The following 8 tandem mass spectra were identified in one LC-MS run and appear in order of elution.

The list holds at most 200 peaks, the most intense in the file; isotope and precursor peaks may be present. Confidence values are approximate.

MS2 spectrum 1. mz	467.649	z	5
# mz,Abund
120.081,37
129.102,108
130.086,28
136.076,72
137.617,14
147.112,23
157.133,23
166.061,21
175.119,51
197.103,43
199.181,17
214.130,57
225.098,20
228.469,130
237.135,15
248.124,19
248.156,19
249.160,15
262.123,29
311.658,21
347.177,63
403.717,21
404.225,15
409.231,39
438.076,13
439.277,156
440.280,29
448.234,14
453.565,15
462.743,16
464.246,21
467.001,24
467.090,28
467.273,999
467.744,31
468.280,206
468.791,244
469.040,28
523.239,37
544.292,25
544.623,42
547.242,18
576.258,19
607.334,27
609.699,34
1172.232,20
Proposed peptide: RGGDHVALQPLRSEGGPPTPHR [probable]
Mods: none
Chemical formula: C99H160N36O30
Bond coverage: 9 of 21
Measured neutral mass: 2333.209 Da
Order taken from the database: R1-G2, G3-H5, Q9-G16, P18-T19, P20-H21
Peak labels:
175.119: y1
197.103: b2-17
214.130: b2
262.123: b5^2
311.658: b6^2
347.177: b7^2
403.717: b8^2
409.231: y3
464.246: prec-17^5
523.239: b5
544.292: b16^3
544.623: b16^3 M+1
607.334: y5

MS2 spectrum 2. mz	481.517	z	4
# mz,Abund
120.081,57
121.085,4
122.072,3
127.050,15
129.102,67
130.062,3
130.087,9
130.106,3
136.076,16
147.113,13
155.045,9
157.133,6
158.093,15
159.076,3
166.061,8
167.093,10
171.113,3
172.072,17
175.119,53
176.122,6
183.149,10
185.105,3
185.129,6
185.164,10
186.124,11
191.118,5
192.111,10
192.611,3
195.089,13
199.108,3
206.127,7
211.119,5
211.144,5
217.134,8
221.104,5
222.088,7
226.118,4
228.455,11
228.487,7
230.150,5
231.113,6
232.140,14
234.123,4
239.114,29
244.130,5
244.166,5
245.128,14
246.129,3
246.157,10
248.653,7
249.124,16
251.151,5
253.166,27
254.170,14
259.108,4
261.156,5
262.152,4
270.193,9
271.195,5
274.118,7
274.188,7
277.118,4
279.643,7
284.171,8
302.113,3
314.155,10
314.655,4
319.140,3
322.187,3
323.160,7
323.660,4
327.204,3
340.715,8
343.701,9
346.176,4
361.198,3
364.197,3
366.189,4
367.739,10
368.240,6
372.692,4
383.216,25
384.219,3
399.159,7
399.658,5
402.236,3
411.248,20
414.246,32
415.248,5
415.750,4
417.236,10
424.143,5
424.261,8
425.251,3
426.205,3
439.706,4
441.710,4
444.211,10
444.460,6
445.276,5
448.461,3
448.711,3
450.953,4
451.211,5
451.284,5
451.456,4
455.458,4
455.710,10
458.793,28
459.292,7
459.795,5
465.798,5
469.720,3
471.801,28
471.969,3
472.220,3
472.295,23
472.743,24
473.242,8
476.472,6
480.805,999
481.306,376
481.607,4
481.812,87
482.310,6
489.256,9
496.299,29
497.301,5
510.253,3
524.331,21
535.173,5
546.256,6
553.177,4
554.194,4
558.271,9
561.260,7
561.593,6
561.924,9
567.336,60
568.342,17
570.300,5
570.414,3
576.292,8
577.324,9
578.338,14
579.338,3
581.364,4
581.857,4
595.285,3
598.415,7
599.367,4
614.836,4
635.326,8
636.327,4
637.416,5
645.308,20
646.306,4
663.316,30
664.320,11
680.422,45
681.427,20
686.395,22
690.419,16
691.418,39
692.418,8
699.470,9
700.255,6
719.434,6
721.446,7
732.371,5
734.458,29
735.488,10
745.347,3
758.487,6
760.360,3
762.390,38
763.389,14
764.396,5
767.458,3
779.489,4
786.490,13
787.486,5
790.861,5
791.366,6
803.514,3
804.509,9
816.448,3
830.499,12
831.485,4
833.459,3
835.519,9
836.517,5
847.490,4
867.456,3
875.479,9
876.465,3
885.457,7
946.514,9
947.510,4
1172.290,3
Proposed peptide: GNFADKEPTKTPILHVR [probable]
Mods: none
Chemical formula: C86H139N25O25
Bond coverage: 10 of 16
Measured neutral mass: 1922.039 Da
Order taken from the database: G1-N2, A4-E7, P8-K10
Peak labels:
120.081: immonium F
121.085: immonium F M+1
155.045: b2-17
158.093: y1-17
172.072: b2
175.119: y1
176.122: y1 M+1
206.127: y3^2
274.188: y2
302.113: b3-17
319.140: b3
367.739: y6^2
368.240: y6^2 M+1
411.248: y3
524.331: y4
581.364: y10^2
637.416: y5
835.519: y7
836.517: y7 M+1
Probable second peptide in the scan: RFGQSSVLAIHAR (3+, m/z 481.27): y2 246.157, b3 361.198, y3 383.216, b4 489.256, y4 496.299, y5 567.336, b5 576.292, y6 680.422, b7 762.390, y7 779.489, b8 875.479, b9 946.514

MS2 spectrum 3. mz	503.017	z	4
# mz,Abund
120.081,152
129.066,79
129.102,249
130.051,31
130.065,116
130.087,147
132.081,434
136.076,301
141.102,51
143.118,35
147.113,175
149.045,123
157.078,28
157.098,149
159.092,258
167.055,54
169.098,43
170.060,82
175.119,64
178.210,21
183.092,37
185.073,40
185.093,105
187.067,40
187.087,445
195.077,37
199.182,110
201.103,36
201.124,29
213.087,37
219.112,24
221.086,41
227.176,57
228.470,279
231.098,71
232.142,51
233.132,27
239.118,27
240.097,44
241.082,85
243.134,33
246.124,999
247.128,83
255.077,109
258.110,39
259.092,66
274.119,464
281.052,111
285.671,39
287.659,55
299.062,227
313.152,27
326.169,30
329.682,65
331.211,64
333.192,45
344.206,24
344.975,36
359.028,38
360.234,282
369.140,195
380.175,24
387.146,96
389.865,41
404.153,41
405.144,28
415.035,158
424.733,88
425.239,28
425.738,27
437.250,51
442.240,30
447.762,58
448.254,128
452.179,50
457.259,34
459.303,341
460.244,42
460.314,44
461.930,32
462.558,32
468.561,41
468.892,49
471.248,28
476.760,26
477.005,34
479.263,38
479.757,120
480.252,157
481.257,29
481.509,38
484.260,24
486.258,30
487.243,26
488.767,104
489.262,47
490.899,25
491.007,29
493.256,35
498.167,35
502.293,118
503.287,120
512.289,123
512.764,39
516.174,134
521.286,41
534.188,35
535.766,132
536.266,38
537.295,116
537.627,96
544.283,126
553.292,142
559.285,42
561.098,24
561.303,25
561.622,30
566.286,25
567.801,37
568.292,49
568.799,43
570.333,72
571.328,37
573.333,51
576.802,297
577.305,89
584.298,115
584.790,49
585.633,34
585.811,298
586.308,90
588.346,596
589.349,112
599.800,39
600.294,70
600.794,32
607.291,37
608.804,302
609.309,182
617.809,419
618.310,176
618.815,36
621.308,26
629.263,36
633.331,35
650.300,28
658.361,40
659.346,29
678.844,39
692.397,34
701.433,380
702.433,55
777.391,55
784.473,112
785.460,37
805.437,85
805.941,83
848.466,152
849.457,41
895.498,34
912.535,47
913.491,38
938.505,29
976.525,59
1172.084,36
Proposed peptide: SPAGSPELRKPSGSPDLWK [probable]
Mods: none
Chemical formula: C89H141N25O28
Bond coverage: 10 of 18
Measured neutral mass: 2008.039 Da
Order taken from the database: A3-G4, P6-E7, L8-K10, P11-S14, D16-L17
Peak labels:
129.102: y1-18
130.087: y1-17
147.113: y1
157.098: a2
159.092: immonium W
185.093: b2
313.152: b4
329.682: y5^2
333.192: y2
461.930: y12^3
481.257: y18^4
481.509: y18^4 M+1
512.289: b10^2
537.295: y14^3
537.627: y14^3 M+1
544.283: y4-17
561.303: y4
658.361: y5
692.397: y12^2
805.437: y14^2
805.941: y14^2 M+1
Probable second peptide in the scan: SWEEQM(ox)IEVGRK (3+, m/z 503.24): b2 274.119, y3 360.234, y4 459.303, y5 588.346, y6 701.433, y7 848.466, y8 976.525

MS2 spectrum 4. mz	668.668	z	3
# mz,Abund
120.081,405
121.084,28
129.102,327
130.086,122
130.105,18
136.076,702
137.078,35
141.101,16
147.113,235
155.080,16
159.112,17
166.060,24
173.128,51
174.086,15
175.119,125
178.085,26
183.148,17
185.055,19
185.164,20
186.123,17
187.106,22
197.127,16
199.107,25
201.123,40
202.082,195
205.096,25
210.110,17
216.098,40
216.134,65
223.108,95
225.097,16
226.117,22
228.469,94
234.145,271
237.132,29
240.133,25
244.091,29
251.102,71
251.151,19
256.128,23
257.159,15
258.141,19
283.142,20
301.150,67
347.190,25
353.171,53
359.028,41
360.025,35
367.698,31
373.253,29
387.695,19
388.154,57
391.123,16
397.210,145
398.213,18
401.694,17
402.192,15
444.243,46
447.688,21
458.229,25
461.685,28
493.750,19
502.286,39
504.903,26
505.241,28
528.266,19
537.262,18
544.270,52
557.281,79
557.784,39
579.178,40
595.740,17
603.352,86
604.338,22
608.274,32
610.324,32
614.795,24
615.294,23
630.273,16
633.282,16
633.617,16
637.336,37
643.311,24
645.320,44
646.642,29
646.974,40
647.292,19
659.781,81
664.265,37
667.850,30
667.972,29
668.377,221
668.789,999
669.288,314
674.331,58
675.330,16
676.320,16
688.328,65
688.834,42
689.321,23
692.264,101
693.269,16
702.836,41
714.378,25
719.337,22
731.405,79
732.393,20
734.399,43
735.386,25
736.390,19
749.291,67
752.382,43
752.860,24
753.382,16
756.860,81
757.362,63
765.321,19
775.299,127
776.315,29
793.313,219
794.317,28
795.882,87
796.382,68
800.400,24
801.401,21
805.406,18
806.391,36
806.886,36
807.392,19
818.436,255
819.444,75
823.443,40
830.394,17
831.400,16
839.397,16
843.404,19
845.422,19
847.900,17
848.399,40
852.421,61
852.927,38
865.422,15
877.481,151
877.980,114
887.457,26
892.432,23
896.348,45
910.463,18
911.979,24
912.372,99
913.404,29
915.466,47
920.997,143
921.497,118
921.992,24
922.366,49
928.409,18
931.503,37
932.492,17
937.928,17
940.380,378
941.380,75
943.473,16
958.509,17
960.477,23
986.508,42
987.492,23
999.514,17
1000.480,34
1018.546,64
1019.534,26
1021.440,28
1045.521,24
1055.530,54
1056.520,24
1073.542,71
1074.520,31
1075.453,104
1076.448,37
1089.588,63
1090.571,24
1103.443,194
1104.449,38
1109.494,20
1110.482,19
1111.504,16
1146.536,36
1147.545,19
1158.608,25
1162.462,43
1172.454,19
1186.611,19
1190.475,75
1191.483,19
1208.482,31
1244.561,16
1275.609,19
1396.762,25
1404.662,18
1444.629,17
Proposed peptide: SNVLSVEEGEGLRTADAEK [probable]
Mods: none
Chemical formula: C82H138N24O34
Bond coverage: 7 of 18
Measured neutral mass: 2002.982 Da
Order taken from the database: S1-N2, S5-V6, E8-D16, A17-E18
Peak labels:
129.102: y1-18
130.086: y1-17
130.105: y1-18 M+1
147.113: y1
174.086: a2
185.055: b2-17
202.082: b2
258.141: y2-18
283.142: b3-18
301.150: b3
347.190: y3
397.210: b4-17
398.213: b4-17 M+1
702.836: y13^2
795.882: y15^2
796.382: y15^2 M+1
852.421: y16^2
852.927: y16^2 M+1
943.473: y9-17
1275.609: y12
1404.662: y13
Probable second peptide in the scan: YSSNRPPIASLSQTEVVR (3+, m/z 668.69): y1 175.119, b2 251.102, y3 373.253, b5 608.274, y6 731.405, y7 818.436, b8 915.466, b9 986.508, y9 1018.546, b10 1073.542, y10 1089.588

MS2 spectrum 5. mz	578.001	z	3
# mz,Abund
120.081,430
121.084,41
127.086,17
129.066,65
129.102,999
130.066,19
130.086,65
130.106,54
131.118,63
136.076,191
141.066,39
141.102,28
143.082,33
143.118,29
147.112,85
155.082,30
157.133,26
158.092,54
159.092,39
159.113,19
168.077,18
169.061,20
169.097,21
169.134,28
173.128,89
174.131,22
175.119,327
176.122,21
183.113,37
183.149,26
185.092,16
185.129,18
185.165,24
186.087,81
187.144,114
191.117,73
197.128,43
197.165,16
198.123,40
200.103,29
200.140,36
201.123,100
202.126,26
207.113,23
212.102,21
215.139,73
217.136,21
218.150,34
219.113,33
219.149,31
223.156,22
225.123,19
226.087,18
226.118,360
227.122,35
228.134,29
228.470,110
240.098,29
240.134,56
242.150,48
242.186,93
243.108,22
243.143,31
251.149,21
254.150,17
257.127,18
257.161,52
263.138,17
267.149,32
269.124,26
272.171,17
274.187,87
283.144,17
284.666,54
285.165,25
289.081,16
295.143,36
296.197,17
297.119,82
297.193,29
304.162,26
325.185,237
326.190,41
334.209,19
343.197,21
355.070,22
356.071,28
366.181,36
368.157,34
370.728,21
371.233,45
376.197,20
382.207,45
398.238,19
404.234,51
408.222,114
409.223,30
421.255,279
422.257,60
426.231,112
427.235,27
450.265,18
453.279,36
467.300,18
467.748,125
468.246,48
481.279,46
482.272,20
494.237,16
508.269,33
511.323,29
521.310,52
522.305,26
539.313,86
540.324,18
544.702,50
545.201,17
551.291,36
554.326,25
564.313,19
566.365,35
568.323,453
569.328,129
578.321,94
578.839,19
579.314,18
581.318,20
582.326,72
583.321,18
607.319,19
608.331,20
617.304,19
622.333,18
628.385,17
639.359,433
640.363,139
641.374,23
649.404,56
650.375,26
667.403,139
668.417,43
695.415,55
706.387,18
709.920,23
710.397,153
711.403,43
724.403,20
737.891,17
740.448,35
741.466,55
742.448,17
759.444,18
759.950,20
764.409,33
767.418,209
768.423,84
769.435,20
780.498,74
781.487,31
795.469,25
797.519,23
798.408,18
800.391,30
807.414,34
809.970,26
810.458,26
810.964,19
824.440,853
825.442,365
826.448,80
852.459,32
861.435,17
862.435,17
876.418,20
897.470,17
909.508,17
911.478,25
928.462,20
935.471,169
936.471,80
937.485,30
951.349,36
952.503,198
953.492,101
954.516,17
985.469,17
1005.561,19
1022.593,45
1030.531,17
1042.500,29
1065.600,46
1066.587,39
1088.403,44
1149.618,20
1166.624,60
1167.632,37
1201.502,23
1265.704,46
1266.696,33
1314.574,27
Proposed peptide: IKPQVTLQGGAAFFVR [confident]
Mods: none
Chemical formula: C81H130N22O20
Bond coverage: 13 of 15
Measured neutral mass: 1730.981 Da
Order taken from the database: I1-K2, P3-Q4
Peak labels:
120.081: immonium F
121.084: immonium F M+1
129.066: int. GA
143.082: int. AA
158.092: y1-17
173.128: int. VT-28
174.131: int. VT-28 M+1
175.119: y1
176.122: y1 M+1
183.113: int. VT-18
186.087: int. QG
187.144: int. TL-28
191.117: int. AF-28
197.128: int. TL-18
198.123: int. PQ-28
200.103: int. GAA
200.140: int. QV-28
201.123: int. VT
202.126: int. VT M+1
215.139: int. TL
219.113: int. AF
226.118: int. PQ
227.122: int. PQ M+1
228.134: int. QV
242.150: int. LQ
242.186: b2
243.108: int. QGG
257.161: y2-17
267.149: int. FF-28
274.187: y2
284.666: y4^2
285.165: y4^2 M+1
295.143: int. FF
325.185: int. PQV
326.190: int. PQV M+1
334.209: b6^2
343.197: int. TLQ
366.181: int. AFF
404.234: y3-17
421.255: y3
422.257: y3 M+1
426.231: int. PQVT
427.235: int. PQVT M+1
453.279: int. KPQV
467.300: b4
551.291: y4-17
566.365: b5
568.323: y4
569.328: y4 M+1
622.333: y5-17
639.359: y5
640.363: y5 M+1
649.404: b6-18
710.397: y6
711.403: y6 M+1
767.418: y7
768.423: y7 M+1
780.498: b7
807.414: y8-17
824.440: y8
825.442: y8 M+1
826.448: y8 M+2
935.471: y9-17
936.471: y9-17 M+1
952.503: y9
1005.561: b10-17
1022.593: b10
1166.624: y11
1167.632: y11 M+1
1265.704: y12

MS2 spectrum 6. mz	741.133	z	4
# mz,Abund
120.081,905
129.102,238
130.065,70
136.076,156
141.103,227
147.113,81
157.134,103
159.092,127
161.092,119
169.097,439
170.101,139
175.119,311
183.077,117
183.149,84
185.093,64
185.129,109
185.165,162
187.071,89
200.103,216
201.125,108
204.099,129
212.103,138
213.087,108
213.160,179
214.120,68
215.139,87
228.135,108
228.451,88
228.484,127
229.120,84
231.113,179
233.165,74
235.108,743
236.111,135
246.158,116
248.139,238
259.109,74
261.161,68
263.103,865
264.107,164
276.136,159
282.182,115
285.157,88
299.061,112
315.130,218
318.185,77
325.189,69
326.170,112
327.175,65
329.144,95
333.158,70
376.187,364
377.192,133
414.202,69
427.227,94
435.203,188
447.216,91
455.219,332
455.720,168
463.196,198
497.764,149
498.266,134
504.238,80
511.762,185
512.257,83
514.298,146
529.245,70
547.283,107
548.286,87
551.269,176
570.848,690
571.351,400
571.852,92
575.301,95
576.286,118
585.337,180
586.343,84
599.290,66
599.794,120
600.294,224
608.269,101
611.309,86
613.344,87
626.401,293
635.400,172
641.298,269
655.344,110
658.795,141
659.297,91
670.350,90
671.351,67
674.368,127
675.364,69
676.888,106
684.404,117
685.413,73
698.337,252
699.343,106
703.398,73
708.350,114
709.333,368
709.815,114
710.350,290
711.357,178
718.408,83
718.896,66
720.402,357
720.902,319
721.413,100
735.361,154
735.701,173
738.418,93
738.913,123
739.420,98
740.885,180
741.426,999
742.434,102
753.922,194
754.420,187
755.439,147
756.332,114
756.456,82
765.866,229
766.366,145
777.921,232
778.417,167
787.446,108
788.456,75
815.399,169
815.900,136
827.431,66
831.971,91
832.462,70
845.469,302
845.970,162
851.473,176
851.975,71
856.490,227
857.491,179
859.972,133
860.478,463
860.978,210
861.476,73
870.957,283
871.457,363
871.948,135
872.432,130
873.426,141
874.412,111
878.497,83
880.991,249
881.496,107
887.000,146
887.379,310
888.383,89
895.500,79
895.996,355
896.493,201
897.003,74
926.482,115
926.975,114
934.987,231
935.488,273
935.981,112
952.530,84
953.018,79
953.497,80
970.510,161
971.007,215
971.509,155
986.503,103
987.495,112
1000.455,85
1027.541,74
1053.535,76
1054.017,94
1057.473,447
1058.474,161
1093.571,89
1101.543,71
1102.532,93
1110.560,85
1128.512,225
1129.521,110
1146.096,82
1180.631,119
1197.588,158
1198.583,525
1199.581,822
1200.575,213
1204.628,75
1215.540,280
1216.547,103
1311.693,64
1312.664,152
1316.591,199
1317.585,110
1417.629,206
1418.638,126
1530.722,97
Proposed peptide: QREHFPNLAQWDSPDPLRPLEFLR [probable]
Mods: none
Chemical formula: C135H201N39O37
Bond coverage: 11 of 23
Measured neutral mass: 2960.503 Da
Order taken from the database: Q1-H4, P6-N7, P14-D15, P16-L23
Peak labels:
120.081: immonium F
159.092: immonium W
175.119: y1
276.136: b4^2
325.189: int. PNL
326.170: int. DPL
427.227: int. NLAQ
455.219: b7^2
455.720: b7^2 M+1
511.762: b8^2
547.283: b9^2
551.269: b4
570.848: y9^2
571.351: y9^2 M+1
571.852: y9^2 M+2
611.309: b10^2
676.888: y11^2
698.337: b5
699.343: b5 M+1
720.402: y12^2
720.902: y12^2 M+1
777.921: y13^2
778.417: y13^2 M+1
870.957: y14^2
871.457: y14^2 M+1
926.482: y15-17^2
926.975: y15-17^2 M+1
934.987: y15^2
935.488: y15^2 M+1
935.981: y15^2 M+2
970.510: y16^2
971.007: y16^2 M+1
971.509: y16^2 M+2
Probable second peptide in the scan: QFGFIVLTTSAGIMDHEEAR (3+, m/z 741.37): y2 246.158, b3 333.158, y4 504.238, y5 641.298, y6 756.332, y8 1000.455, y9 1057.473, y10 1128.512, y11 1215.540, y12 1316.591, y13 1417.629, y14 1530.722

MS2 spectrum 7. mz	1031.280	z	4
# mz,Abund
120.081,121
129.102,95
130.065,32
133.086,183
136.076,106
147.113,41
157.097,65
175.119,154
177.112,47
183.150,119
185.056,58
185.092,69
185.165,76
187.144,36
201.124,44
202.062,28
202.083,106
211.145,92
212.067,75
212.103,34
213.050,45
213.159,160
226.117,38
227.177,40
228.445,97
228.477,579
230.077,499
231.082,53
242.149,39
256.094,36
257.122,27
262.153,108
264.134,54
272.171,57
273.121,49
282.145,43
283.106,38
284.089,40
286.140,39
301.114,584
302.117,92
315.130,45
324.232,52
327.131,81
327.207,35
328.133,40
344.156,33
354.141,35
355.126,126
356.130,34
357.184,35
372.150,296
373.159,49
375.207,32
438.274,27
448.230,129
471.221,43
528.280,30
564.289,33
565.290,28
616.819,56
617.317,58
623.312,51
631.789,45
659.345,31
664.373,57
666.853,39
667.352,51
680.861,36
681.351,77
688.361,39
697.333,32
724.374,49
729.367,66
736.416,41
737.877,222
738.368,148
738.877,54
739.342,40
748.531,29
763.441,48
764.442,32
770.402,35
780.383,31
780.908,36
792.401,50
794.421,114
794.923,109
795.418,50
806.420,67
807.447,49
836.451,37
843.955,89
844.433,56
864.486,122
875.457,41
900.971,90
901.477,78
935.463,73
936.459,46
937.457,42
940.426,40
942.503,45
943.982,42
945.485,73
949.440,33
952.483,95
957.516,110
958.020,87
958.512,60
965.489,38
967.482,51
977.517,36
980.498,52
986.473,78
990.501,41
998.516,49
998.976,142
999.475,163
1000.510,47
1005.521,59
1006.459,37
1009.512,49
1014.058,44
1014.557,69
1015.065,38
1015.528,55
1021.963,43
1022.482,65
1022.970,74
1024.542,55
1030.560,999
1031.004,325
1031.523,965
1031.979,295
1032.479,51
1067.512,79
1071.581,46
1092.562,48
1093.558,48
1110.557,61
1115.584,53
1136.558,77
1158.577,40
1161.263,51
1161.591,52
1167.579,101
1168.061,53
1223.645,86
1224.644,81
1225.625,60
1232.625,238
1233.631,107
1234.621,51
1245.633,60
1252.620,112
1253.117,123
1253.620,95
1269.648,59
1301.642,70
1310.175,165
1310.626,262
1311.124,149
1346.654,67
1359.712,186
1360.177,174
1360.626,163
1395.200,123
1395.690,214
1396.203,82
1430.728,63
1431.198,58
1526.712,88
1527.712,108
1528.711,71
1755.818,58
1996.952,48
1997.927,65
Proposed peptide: VLISNHVTPFDHNIVNLLTTCSTPLLNSPPSFVCWSR [probable]
Mods: none
Chemical formula: C186H289N49O53S2
Bond coverage: 16 of 36
Measured neutral mass: 4121.091 Da
Order taken from the database: V1-L2, I3-H6, P9-D11, T19-S28, P29-C34
Peak labels:
120.081: immonium F
175.119: y1
185.165: a2
213.159: b2
262.153: y2
448.230: y3
631.789: y11-17^2
664.373: b6
680.861: b12^2
729.367: b13-17^2
737.877: b13^2
763.441: b7
764.442: b7 M+1
794.421: b14^2
794.923: b14^2 M+1
795.418: b14^2 M+2
843.955: b15^2
864.486: b8
900.971: b16^2
901.477: b16^2 M+1
957.516: b17^2
958.020: b17^2 M+1
1014.058: b18^2
1014.557: b18^2 M+1
1015.065: b18^2 M+2
1015.528: b28^3
1223.645: b11
1224.644: b11 M+1
1225.625: b34^3

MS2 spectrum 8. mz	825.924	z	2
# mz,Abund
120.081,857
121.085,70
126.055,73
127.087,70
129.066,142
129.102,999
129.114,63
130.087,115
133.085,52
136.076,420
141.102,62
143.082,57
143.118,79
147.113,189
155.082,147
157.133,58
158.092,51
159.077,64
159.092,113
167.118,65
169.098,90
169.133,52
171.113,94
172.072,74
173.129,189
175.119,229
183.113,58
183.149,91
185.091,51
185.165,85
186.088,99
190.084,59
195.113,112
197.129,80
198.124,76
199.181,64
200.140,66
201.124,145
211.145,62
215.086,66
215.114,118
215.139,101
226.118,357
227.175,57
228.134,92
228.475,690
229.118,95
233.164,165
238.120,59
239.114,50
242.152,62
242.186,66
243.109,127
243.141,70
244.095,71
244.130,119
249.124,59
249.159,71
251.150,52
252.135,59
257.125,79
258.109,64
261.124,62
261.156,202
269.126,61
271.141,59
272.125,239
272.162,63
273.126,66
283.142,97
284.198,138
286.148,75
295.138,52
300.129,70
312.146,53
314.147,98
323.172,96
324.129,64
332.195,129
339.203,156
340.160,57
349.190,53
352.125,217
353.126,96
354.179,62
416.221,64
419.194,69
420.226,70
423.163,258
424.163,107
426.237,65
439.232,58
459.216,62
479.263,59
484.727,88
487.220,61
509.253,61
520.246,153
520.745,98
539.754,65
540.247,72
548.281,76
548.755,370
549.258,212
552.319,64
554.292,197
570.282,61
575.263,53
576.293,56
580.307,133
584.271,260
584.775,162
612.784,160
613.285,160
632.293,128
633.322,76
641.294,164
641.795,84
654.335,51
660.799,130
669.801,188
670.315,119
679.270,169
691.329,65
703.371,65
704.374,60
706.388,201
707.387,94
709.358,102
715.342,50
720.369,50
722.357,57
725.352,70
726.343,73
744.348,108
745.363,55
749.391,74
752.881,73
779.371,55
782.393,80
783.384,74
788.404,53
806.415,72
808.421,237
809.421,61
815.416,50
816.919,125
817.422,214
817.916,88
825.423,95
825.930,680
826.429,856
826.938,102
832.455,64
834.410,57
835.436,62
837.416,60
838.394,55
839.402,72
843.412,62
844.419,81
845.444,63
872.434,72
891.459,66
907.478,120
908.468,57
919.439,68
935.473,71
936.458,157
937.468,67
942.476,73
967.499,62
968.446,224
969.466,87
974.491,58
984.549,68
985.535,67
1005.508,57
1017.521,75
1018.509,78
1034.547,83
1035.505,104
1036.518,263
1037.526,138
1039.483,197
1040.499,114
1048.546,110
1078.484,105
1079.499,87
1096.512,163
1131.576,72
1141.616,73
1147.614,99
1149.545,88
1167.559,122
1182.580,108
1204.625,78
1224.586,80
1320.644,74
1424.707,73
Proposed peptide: (pyro)-QDFLKEVVETFANK [confident]
Mods: cyclisation to pyroglutamate on the N-terminus
Chemical formula: C76H115N17O24
Bond coverage: 10 of 13
Measured neutral mass: 1649.833 Da
Order taken from the database: Q1-L4
Peak labels:
120.081: immonium F
121.085: immonium F M+1
129.102: y1-18
130.087: y1-17
147.113: y1
244.130: y2-17
261.156: y2
332.195: y3
479.263: y4
487.220: b4
580.307: y5
691.329: y6-18
709.358: y6
726.343: b6-18
744.348: b6
752.881: b13^2
808.421: y7
809.421: y7 M+1
816.919: prec-18^2
817.422: prec-17^2
843.412: b7
907.478: y8
942.476: b8
1018.509: y9-18
1036.518: y9
1037.526: y9 M+1
1147.614: y10-17

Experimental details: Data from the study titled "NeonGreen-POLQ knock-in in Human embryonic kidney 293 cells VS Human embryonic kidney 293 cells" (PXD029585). organism=Homo sapiens. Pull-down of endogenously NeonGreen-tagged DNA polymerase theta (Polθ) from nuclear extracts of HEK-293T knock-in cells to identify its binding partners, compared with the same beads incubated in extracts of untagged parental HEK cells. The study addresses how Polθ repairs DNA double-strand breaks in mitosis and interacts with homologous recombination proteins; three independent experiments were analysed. Experimental condition: strain: HEK-293T; material: nuclear extract; extract: mNeonGreen-Trap immunoprecipitation. Proteins were digested with trypsin. Instrument and fragmentation method: Orbitrap Exploris 480, HCD.